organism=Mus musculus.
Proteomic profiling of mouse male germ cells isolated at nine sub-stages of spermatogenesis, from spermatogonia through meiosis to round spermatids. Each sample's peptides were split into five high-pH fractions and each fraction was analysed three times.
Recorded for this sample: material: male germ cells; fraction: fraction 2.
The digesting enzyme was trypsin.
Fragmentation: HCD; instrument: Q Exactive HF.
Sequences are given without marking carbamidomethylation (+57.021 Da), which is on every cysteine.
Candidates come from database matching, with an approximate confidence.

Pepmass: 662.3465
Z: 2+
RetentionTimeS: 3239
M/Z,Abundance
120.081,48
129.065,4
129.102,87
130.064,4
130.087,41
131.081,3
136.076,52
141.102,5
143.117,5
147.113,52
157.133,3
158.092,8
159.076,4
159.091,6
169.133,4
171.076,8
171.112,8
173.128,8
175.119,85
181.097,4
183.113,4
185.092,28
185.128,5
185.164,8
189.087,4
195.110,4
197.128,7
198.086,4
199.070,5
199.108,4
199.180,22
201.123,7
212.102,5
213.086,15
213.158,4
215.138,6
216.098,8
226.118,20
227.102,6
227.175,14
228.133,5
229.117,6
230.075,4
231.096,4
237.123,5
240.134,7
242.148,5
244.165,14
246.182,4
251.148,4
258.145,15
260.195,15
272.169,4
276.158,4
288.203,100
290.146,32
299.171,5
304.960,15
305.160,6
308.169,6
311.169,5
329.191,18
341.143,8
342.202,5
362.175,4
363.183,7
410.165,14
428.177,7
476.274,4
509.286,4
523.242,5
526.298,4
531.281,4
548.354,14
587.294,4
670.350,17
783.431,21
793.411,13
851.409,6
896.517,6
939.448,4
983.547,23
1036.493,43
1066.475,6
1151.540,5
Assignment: DPQSILGHLSEK, 99%
Monoisotopic mass: 1322.6830 Da
Precursor error: -3.5 ppm
Intensity explained: 31%
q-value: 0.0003
Neutral mass: 1322.678 Da
Stretches of unproven order: D1-P2, G7-H8
Assignments: 129.102 = y1-H2O+; 130.087 = y1-NH3+; 147.113 = y1+; 185.092 = a2+; 213.086 = b2+; 258.145 = y2-H2O+; 276.158 = y2+; 308.169 = int(LGH); 341.143 = b3+; 363.183 = y3+; 410.165 = b4-H2O+; 428.177 = b4+; 476.274 = y4+; 670.350 = y6+; 783.431 = y7+; 896.517 = y8+; 983.547 = y9+